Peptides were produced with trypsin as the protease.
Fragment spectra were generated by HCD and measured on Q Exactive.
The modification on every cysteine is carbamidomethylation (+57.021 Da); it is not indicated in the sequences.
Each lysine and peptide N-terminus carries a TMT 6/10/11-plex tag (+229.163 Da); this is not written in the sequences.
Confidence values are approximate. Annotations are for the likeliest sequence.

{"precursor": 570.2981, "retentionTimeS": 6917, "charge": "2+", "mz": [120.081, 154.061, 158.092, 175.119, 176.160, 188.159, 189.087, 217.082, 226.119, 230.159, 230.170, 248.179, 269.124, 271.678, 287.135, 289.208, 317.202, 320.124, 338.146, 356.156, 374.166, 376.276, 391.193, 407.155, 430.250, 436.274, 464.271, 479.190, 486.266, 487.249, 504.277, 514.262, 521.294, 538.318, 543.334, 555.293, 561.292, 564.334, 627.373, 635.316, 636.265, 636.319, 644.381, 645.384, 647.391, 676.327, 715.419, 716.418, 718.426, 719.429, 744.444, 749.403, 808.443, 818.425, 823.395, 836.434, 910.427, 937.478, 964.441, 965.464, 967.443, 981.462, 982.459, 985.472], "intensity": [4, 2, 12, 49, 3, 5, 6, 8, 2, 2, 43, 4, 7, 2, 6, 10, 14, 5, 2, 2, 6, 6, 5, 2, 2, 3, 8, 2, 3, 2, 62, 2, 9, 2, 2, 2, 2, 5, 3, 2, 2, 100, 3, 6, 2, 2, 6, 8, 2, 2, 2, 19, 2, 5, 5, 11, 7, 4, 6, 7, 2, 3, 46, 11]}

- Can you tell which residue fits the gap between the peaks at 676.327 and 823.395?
  Gap: 147.068 | Match: phenylalanine (F) | Residue mass: 147.068

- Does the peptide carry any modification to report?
  No, there is none to report.

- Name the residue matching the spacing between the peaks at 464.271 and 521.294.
  The separation is 57.023, consistent with glycine (G) at residue mass 57.021.

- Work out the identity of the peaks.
  175.119 -> y1 | 391.193 -> y3 | 504.277 -> y4 | 676.327 -> y6 | 823.395 -> y7 | 317.202 -> b1 | 464.271 -> b2 | 521.294 -> b3 | 636.319 -> b4 | 749.403 -> b5 | 836.434 -> b6 | 158.092 -> y1-NH3 | 287.135 -> y2-NH3 | 374.166 -> y3-NH3 | 486.266 -> y4-H2O | 487.249 -> y4-NH3 | 818.425 -> b6-H2O | 289.208 -> a1 | 436.274 -> a2 | 808.443 -> a6 | 561.292 -> prec-H2O(2+) | 189.087 -> SE-CO internal | 217.082 -> SE internal | 320.124 -> FGD internal | 120.081 -> imm. F | 230.170 -> cleaved tag

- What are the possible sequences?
  SFGDISER (99%)